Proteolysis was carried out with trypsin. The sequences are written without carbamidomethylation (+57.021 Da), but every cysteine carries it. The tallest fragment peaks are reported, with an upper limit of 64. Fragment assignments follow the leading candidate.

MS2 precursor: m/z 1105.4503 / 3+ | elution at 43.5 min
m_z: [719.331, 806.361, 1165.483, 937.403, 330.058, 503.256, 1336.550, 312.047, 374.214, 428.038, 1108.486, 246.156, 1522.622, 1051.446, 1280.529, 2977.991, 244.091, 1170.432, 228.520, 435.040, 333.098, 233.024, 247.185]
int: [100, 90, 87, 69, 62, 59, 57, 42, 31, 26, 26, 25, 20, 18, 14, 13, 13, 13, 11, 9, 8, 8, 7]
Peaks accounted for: y2 +AR 246.16; y3 +Q 374.21; y4 +E 503.26; y6 +SE 719.33; y7 +S 806.36; y8 +M 937.40; y9 +N 1051.45; y11 +GG 1165.48; y13 +GN 1336.55; int. DQ 244.09
Putative peptide: NASNDQSGEGMLGAGTGMDANGNGGNMSSEEQAR
Certainty: 0.90
Monoisotopic mass: 3313.3266 Da | Error: +0.7 ppm | Matched intensity: 68% | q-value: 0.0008